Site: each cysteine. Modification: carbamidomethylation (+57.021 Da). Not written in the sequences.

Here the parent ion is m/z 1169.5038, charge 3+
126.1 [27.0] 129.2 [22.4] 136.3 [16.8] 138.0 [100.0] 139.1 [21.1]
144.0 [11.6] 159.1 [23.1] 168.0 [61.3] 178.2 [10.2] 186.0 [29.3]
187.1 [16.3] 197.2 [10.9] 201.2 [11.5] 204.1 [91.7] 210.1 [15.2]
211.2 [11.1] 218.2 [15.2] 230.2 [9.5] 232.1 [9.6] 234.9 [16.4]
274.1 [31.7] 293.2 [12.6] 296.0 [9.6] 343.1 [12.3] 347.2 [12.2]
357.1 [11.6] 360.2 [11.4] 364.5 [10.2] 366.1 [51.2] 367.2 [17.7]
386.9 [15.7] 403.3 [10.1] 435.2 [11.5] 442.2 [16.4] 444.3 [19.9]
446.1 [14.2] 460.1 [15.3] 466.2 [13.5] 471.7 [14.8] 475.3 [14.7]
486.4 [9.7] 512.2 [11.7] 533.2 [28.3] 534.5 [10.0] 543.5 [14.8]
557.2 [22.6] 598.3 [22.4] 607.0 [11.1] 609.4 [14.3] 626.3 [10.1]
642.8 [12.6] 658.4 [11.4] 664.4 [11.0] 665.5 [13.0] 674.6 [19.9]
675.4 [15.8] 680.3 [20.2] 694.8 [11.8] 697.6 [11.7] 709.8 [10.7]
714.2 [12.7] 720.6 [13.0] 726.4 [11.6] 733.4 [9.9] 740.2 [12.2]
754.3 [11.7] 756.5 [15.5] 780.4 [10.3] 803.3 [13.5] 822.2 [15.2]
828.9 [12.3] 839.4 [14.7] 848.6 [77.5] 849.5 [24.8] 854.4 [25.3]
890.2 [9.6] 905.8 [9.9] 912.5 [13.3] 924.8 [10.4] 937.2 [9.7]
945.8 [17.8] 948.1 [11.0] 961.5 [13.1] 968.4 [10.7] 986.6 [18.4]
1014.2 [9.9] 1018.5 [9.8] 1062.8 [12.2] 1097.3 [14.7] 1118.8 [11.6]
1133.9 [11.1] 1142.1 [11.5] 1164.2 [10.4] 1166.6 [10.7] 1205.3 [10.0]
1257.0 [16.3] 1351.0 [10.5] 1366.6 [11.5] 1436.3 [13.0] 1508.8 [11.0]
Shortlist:
1. RYDMMGTCSYTMVELCSEDDTLPAFSVEAK (strong, 90%)
Modifications: only the fixed ones
Formula: C147H228N36O53S5
Theoretical neutral mass: 3505.4856 Da
Cleavages seen: 10 of 29
Taxon: Homo sapiens
Neutral mass: 3505.490 Da
Order not shown by the fragments: R1-D3, M4-G6, T7-T11, M12-C16, S17-T21, P23-A24, E28-K30
Marked peaks: 129.2: a1 or y1-H2O, 218.2: y2 or b3²⁺, 347.2: y3, 435.2: b3, 446.1: y4, 533.2: y5, 680.3: y6, 754.3: b6, 848.6: y8, 849.5: y8 iso1, 961.5: y9, 1366.6: b11, 1508.8: y14

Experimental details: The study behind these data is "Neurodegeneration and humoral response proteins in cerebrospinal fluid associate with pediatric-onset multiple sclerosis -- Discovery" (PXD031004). Species: Homo sapiens. Sample details: material: cerebrospinal fluid; time: first demyelinating attack. Proteins were subjected to digestion with trypsin. Analysis was carried out on Orbitrap Fusion. The fragment scans are low resolution (about ±0.5 m/z).